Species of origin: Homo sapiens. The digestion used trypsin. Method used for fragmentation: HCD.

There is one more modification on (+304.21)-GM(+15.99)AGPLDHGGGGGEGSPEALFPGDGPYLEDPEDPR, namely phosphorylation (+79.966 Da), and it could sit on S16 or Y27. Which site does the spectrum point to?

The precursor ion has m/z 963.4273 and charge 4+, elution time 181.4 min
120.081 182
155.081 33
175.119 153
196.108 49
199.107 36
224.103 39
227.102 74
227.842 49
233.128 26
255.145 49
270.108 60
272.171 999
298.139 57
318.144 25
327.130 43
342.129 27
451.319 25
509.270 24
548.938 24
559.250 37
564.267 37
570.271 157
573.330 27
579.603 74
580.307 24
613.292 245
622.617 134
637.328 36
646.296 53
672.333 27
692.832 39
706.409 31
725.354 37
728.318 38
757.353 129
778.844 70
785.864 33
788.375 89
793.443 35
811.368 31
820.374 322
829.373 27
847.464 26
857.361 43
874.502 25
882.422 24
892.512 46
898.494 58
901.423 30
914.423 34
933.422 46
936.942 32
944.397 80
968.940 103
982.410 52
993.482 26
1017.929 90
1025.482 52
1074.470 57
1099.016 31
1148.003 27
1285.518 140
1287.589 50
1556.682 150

The location is S16: (+304.21)-GM(+15.99)AGPLDHGGGGGEGS(+79.97)PEALFPGDGPYLEDPEDPR. The site that agrees with y14++ at 778.844, b19++ at 1017.929 and y14+ at 1556.682 is S16 and not Y27.

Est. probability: 99%
Annotated peaks: 175.12 [y1+]; 272.17 [y2+]; 613.29 [y5+]; 728.32 [y6+]; 857.36 [y7+]; 1287.59 [y11+]; 1556.68 [y14+]; 778.84 [y14++]; 509.27 [b2+]; 580.31 [b3+]; 637.33 [b4+]; 847.46 [b6+]; 692.83 [b13++]; 757.35 [b14++]; 785.86 [b15++]; 982.41 [b18++]; 1017.93 [b19++]; 1074.47 [b20++]; 1148.00 [b21++]; 255.15 [y2-NH3+]; 573.33 [b4-CH4SO+]; 898.49 [b7-CH4SO+]; 820.37 [b16-H3PO4++]; 933.42 [b18-H3PO4++]; 968.94 [b19-H3PO4++]; 1025.48 [b20-H3PO4++]; 1099.02 [b21-H3PO4++]; 155.08 [internal GP]; 199.11 [internal PE-CO]; 227.10 [internal PE]; 270.11 [internal PGD]; 298.14 [internal PEA]; 318.14 [internal GPY]; 327.13 [internal PGDG]; 342.13 [internal EDP]; 120.08 [imm. F]